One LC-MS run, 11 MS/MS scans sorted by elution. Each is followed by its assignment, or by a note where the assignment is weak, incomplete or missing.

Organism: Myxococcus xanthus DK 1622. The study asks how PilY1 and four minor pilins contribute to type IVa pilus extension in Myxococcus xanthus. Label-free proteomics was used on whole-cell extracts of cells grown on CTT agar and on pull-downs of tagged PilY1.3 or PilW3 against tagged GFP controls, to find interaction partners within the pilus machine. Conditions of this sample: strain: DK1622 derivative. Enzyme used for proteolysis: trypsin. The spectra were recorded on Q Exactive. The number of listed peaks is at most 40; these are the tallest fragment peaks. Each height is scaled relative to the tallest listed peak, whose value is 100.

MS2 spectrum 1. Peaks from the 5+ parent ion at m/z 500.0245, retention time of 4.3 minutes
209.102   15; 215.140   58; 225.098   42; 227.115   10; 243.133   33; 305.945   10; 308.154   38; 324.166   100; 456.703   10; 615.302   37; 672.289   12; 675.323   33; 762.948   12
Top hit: LEAHSHPPGEHGHDHGGEPGHPAH (tentative, 60%)
Matched peaks: y_2-H2O+ 209.102; a_2+ 215.140; internal HS 225.098; y_2+ 227.115; b_2+ 243.133; y_6++ 308.154; y_3+ 324.166; y_6+ 615.302; b_6+ 675.323

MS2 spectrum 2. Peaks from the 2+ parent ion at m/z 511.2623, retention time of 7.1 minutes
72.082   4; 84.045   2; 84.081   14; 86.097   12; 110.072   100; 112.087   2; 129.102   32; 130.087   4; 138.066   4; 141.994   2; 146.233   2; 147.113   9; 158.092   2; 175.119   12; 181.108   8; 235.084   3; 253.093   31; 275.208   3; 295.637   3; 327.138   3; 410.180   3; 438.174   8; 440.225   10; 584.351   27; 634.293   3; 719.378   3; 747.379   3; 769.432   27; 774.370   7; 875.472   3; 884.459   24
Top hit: HDGQPLAQR (confident, 99%)
Molecular formula: C42H68N16O14; Cleavages seen: 4 of 8; Order taken from the database: G3-Q4, P5-Q8
Matched peaks: imm. Q-NH3 84.045; imm. L/I 86.097; imm. H 110.072; imm. R-NH3 112.087; y_1-NH3+ 158.092; y_1+ 175.119; b_2-H2O+ 235.084; b_2+ 253.093; a_4+ 410.180; b_4+ 438.174; y_5+ 584.351; y_7+ 769.432; y_8+ 884.459

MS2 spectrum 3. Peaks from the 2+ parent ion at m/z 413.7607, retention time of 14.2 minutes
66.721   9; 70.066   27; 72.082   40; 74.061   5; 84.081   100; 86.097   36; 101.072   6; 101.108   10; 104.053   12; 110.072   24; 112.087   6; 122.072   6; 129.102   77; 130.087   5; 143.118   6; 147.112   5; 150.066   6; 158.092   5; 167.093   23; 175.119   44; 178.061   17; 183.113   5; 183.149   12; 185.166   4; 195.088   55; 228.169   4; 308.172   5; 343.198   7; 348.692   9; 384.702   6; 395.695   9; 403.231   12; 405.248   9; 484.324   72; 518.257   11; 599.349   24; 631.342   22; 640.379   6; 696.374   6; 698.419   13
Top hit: KVDPVIR (confident, 98%)
Molecular formula: C37H67N11O10; Cleavages seen: 4 of 6; Order taken from the database: P4-I6
Matched peaks: imm. P 70.066; imm. V 72.082; imm. K-NH3 84.081; imm. L/I 86.097; a_1+ 101.108; imm. R-NH3 112.087; y_1-NH3+ 158.092; y_1+ 175.119; b_2+ 228.169; b_3+ 343.198; prec-NH3++ 405.248; y_4+ 484.324; y_5+ 599.349; y_6+ 698.419
Probably mixed in: GHLDLDR (2+, m/z 413.21): b_2+ 195.088; b_3+ 308.172; y_3+ 403.231; y_4+ 518.257; y_5+ 631.342

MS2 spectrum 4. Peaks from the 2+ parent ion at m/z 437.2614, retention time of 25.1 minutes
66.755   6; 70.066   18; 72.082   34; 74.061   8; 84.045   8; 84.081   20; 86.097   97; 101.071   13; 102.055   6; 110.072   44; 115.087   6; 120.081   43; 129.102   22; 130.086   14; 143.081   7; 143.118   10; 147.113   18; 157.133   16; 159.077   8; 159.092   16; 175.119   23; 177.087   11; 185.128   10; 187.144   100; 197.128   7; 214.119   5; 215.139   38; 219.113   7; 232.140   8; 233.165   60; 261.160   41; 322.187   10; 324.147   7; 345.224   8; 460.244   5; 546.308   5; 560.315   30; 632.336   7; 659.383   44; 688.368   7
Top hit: TLVSQVAR (confident, 99%)
Molecular formula: C37H68N12O12; Cleavages seen: 4 of 7; Order taken from the database: T1-L2, S4-Q5, V6-A7
Matched peaks: imm. V 72.082; a_1+ 74.061; imm. Q-NH3 84.045; imm. L/I 86.097; imm. Q 101.071; y_1+ 175.119; a_2+ 187.144; b_2-H2O+ 197.128; b_2+ 215.139; y_3+ 345.224; y_5+ 560.315; y_6+ 659.383

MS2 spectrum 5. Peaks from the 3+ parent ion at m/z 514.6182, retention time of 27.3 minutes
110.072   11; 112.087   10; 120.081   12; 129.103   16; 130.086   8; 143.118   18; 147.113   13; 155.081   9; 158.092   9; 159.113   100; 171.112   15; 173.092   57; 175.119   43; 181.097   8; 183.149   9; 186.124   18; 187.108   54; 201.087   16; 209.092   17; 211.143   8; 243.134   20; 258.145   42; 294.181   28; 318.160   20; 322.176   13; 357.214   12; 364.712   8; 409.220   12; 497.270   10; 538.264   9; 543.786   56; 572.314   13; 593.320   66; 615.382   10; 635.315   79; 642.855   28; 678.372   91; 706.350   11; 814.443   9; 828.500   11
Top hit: SVAVVGATERPGSVGR (fairly confident, 90%)
Molecular formula: C64H112N22O22; Cleavages seen: 7 of 15; Order taken from the database: S1-V2, G6-E9, P11-G15
Matched peaks: imm. R-NH3 112.087; internal VA-CO 143.118; internal PG 155.081; y_1-NH3+ 158.092; a_2+ 159.113; internal VA 171.112; internal AT 173.092; y_1+ 175.119; b_2+ 187.108; b_3+ 258.145; b_4+ 357.214; y_7++ 364.712; y_11++ 543.786; y_6+ 572.314; y_12++ 593.320; y_13++ 642.855; y_14++ 678.372

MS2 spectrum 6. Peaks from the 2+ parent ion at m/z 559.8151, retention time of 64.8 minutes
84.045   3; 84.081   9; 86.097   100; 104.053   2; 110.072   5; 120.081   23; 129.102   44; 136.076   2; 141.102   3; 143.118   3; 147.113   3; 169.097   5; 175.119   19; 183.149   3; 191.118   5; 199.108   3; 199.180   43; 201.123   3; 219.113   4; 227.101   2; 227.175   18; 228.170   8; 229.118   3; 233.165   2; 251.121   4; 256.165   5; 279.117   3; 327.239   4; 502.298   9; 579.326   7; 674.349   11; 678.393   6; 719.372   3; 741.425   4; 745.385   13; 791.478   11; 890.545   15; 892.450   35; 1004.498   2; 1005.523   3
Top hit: IIFAGDLVDR (confident, 99%)
Molecular formula: C51H83N13O15; Cleavages seen: 6 of 9; Order taken from the database: D6-D9
Matched peaks: imm. L/I 86.097; imm. F 120.081; y_1+ 175.119; internal FA-CO 191.118; a_2+ 199.180; internal DL-CO 201.123; internal FA 219.113; b_2+ 227.175; internal DL 229.118; b_5+ 502.298; y_6+ 674.349; y_7+ 745.385; y_8+ 892.450; y_9+ 1005.523

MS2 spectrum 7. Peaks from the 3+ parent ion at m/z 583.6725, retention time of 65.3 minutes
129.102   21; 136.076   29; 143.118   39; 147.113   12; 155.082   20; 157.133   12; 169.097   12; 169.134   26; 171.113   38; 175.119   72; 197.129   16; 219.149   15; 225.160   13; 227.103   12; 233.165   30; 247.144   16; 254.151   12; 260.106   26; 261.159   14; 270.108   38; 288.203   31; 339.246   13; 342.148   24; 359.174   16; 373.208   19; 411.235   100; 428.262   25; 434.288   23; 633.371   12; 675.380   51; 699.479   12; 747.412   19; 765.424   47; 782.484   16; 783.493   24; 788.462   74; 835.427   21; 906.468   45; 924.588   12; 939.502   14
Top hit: HVLTLSNPVLGIQTTR (fairly confident, 90%)
Molecular formula: C77H133N23O23; Cleavages seen: 4 of 15; Order taken from the database: H1-N7, P8-V9, G11-T15
Matched peaks: y_1+ 175.119; b_6-H2O+ 633.371; y_6+ 675.380; b_7-H2O+ 747.412; b_7+ 765.424; y_7+ 788.462

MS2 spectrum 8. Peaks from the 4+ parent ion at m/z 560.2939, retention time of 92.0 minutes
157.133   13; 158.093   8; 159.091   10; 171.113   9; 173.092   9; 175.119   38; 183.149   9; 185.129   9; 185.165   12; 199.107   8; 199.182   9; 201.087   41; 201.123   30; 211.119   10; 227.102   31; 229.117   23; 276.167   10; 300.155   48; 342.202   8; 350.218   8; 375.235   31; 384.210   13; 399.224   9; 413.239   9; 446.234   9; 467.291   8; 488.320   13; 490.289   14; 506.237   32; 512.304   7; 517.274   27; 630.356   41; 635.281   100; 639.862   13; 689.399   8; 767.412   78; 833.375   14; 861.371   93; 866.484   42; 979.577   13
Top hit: ARYDEPEVAEVLVHLAAAER (confident, 99%)
Molecular formula: C98H156N28O32; Cleavages seen: 11 of 19; Order taken from the database: A1-D4, P6-E7, A9-V11, A17-E19
Matched peaks: internal LA-CO 157.133; y_1-NH3+ 158.093; internal VA 171.113; internal AE-CO 173.092; y_1+ 175.119; internal LA 185.129; internal EP-CO 199.107; internal AE 201.087; internal EV-CO 201.123; b_2-NH3+ 211.119; internal EP 227.102; internal EV 229.117; internal EVA 300.155; internal EVL 342.202; internal LVH 350.218; y_7++ 384.210; internal VAEV 399.224; internal AEVL 413.239; y_4+ 446.234; y_9++ 490.289; b_4+ 506.237; y_5+ 517.274; y_6+ 630.356; b_5+ 635.281; y_12++ 639.862; y_13++ 689.399; y_7+ 767.412; a_7+ 833.375; b_7+ 861.371; y_8+ 866.484; y_9+ 979.577

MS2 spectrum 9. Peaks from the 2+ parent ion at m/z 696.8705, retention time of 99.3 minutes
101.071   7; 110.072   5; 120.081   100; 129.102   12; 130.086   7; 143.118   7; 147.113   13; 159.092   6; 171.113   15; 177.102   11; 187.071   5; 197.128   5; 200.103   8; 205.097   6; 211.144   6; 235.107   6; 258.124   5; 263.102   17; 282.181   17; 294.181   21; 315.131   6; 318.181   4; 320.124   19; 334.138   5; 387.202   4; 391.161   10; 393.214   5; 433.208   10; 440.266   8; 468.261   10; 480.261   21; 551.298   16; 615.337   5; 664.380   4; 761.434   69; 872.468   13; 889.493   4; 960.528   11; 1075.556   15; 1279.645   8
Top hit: LGFDAQPLAWFK (confident, 99%)
Molecular formula: C69H97N15O16; Cleavages seen: 11 of 11; Order taken from the database: none
Matched peaks: imm. Q 101.071; imm. F 120.081; y_1-H2O+ 129.102; y_1-NH3+ 130.086; a_2+ 143.118; y_1+ 147.113; imm. W 159.092; b_2+ 171.113; internal GF-CO 177.102; internal DA 187.071; internal AQ 200.103; internal GF 205.097; internal PL 211.144; internal FD-CO 235.107; internal AW 258.124; internal FD 263.102; internal PLA 282.181; y_2+ 294.181; internal DAQ 315.131; b_3+ 318.181; internal GFD 320.124; internal FDA 334.138; internal GFDA 391.161; b_4+ 433.208; internal PLAW 468.261; y_3+ 480.261; y_4+ 551.298; y_5+ 664.380; y_6+ 761.434; y_7-NH3+ 872.468; y_7+ 889.493; y_8+ 960.528; y_9+ 1075.556; y_11+ 1279.645

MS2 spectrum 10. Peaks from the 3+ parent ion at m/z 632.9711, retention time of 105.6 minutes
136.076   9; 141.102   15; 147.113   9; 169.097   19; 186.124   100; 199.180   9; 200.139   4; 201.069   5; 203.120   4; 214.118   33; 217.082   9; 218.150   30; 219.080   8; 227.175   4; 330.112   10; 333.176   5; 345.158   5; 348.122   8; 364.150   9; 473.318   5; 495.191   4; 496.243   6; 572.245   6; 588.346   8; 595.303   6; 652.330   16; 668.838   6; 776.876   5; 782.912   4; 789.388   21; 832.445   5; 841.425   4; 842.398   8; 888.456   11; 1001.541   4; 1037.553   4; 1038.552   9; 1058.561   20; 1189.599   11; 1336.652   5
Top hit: NVMSEFMGLVHGVYDAK (confident, 99%)
Molecular formula: C84H129N21O25S2; Cleavages seen: 14 of 16; Order taken from the database: N1-V2, S4-E5
Matched peaks: imm. Y 136.076; y_1+ 147.113; a_2+ 186.124; y_2-H2O+ 200.139; internal MS-H2O 201.069; b_2+ 214.118; internal SE 217.082; y_2+ 218.150; internal MS 219.080; internal MSE-H2O 330.112; y_3+ 333.176; b_3+ 345.158; internal MSE 348.122; internal SEF 364.150; internal MSEF 495.191; y_4+ 496.243; y_5+ 595.303; y_6+ 652.330; y_12++ 668.838; y_14++ 776.876; y_7+ 789.388; y_15++ 842.398; y_8+ 888.456; y_9+ 1001.541; y_10+ 1058.561; y_11+ 1189.599

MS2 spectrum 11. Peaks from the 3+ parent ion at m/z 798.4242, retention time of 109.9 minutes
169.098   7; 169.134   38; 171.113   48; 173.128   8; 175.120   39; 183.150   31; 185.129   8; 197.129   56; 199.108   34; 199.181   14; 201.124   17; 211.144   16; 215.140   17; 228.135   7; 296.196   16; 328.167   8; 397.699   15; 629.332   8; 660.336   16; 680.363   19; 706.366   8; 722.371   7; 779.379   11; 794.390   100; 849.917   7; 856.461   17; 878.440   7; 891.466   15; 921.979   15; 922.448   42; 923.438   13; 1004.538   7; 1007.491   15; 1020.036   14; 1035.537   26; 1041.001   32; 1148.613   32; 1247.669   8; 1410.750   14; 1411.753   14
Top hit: GVPTPVMSTLYVLLQPHAQGER (fairly confident, 90%)
Molecular formula: C107H173N29O31S; Cleavages seen: 9 of 21; Order taken from the database: G1-T4, P5-V6, S8-L10, Y11-V12, P16-E21
Matched peaks: y_1+ 175.120; internal PVM 328.167; y_7++ 397.699; internal PVMSTL 629.332; y_7+ 794.390; y_15++ 856.461; y_16++ 921.979; y_8+ 922.448; y_18++ 1020.036; y_9+ 1035.537; y_10+ 1148.613; y_12+ 1410.750; y_12+ 13C 1411.753